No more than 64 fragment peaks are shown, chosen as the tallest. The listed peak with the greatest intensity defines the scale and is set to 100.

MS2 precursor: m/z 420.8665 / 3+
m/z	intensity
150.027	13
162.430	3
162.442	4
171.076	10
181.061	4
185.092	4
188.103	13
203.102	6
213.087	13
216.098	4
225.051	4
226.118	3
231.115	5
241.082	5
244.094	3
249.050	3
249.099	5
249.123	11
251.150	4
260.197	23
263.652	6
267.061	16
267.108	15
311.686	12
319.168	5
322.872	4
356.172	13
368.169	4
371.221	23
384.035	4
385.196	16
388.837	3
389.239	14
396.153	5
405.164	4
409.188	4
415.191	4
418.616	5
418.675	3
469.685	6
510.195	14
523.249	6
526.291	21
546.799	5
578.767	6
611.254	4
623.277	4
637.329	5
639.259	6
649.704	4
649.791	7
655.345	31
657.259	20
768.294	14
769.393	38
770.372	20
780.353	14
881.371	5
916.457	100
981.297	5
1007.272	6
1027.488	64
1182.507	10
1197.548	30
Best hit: NTEFNEHELK (0.99)
Modifications: none
Chemical formula: C54H81N15O20
Calculated mass: 1259.5782 Da
Share of listed intensity explained: 53%
Backbone bonds with an ion: 7 of 9
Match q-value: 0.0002
Ion assignments: 188.103 -> a(2), 216.098 -> b(2), 244.094 -> NE internal, 249.099 -> EH-H2O internal, 260.197 -> y(2), 263.652 -> y(4)²⁺, 267.108 -> EH internal, 319.168 -> y(5)-H2O²⁺, 385.196 -> y(6)²⁺, 389.239 -> y(3), 396.153 -> EHE internal, 415.191 -> parent-NH3³⁺, 510.195 -> NEHE internal, 523.249 -> y(8)²⁺, 526.291 -> y(4), 637.329 -> y(5)-H2O, 655.345 -> y(5), 769.393 -> y(6), 916.457 -> y(7), 1027.488 -> y(8)-H2O

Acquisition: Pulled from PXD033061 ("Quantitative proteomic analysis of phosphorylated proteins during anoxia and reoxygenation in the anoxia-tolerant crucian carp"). Sample from Carassius carassius. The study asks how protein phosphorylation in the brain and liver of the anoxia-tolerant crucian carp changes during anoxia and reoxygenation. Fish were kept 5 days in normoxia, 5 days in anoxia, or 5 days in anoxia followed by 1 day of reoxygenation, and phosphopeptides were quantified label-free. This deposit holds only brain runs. Sample details: material: brain; extract: phosphopeptides (TiO2 enrichment). Digestion of the proteins employed trypsin. Instrument of acquisition: Q Exactive.